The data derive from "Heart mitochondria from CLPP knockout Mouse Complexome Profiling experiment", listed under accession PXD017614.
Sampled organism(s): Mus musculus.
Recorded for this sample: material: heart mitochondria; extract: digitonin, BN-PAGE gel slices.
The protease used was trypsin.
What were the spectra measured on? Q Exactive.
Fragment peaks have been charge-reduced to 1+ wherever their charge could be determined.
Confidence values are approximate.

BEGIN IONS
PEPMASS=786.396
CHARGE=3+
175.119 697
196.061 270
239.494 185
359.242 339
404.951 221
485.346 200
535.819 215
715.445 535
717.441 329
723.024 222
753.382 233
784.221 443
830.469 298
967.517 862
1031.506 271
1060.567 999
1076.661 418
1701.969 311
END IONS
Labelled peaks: 175.12 (y1 +R); 359.24 (y3 +AI); 715.45 (y6 +VKE); 830.47 (y7 +D); 1060.57 (y9 +TE); 1031.51 (b9); 753.38 (b7-CH4SO); 967.52 (b9-CH4SO)
Candidates:
1) LGLM(ox)RDDTLHETEDVKEAIR, 90%
PTMs: oxidation on M4; Molecular formula: C98H165N29O36S; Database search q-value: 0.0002; Species: Mus musculus; Measured neutral mass: 2356.166 Da